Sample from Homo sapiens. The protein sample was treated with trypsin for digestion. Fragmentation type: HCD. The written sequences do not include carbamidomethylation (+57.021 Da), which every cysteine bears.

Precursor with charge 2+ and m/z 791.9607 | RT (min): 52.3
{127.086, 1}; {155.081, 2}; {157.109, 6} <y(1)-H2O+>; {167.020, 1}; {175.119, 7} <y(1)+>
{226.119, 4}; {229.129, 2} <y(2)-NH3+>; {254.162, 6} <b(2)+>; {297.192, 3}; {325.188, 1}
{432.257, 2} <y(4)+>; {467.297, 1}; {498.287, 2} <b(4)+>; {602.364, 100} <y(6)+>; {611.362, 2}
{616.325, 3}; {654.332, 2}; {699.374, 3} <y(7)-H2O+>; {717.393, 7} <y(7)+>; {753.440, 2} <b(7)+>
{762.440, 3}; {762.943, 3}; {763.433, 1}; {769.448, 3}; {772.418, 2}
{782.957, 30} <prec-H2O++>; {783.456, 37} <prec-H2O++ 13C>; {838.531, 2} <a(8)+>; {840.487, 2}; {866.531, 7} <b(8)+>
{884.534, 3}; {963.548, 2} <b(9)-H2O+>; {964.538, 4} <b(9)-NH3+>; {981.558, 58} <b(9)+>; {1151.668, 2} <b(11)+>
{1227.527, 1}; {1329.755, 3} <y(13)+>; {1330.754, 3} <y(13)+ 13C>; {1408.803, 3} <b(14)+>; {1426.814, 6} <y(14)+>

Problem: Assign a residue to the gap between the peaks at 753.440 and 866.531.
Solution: The step is 113.091; leucine or isoleucine (L/I) has residue mass 113.084 and matches it.

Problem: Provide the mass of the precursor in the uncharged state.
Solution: A neutral mass of 1581.907 Da follows from (m/z − 1.00728) × 2.

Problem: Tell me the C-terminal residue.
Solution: It is arginine (R).

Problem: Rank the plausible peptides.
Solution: RPLMLAALN(deam)GLSVAR
Confidence: 99%